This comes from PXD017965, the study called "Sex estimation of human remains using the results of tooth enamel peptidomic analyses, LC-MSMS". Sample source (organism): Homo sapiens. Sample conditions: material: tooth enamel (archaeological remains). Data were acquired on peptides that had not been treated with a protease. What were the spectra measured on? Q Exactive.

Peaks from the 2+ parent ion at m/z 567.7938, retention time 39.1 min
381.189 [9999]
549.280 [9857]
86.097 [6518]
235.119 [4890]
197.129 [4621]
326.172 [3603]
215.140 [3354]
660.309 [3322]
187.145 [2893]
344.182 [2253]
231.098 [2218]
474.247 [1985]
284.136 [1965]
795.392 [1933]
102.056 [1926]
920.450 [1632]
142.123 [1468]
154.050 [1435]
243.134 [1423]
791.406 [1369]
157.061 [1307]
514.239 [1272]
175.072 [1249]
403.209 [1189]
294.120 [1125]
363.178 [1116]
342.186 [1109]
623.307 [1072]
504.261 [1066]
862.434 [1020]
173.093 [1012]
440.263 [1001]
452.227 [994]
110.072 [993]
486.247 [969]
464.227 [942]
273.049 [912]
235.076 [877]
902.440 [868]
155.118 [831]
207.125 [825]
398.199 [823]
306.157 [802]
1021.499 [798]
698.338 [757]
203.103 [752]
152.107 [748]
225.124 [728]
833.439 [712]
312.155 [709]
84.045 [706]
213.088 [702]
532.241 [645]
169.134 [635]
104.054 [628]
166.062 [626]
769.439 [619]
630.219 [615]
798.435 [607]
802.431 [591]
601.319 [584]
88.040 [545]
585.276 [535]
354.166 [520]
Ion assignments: 84.045 -> Imm-E-H2O | 86.097 -> Imm-L/I | 102.056 -> Imm-E | 110.072 -> Imm-H | 187.145 -> a2 | 197.129 -> b2-H2O | 203.103 -> internal TE-CO | 207.125 -> internal PH-CO | 213.088 -> internal TE-H2O | 215.140 -> b2 | 225.124 -> internal EL-H2O | 231.098 -> internal TE | 235.119 -> internal PH | 243.134 -> internal EL | 284.136 -> y3 | 306.157 -> internal APH | 326.172 -> b3-H2O | 344.182 -> b3 | 363.178 -> y4-H2O | 381.189 -> y4 | 403.209 -> internal PAPH | 452.227 -> y5 | 474.247 -> internal PAPHA | 549.280 -> y6 | 660.309 -> y7-H2O | 791.406 -> y8 | 833.439 -> b8-H2O | 902.440 -> y9-H2O | 920.450 -> y9 | 1021.499 -> y10
First choice: LTELEPAPHAG
Chance of being right: 99%
Mods: none | Calculated monoisotopic mass: 1133.5717 Da | Intensity explained: 71% | Cleavages seen: 7 of 10 | From protein: Ameloblastin (AMBN, Q9NP70)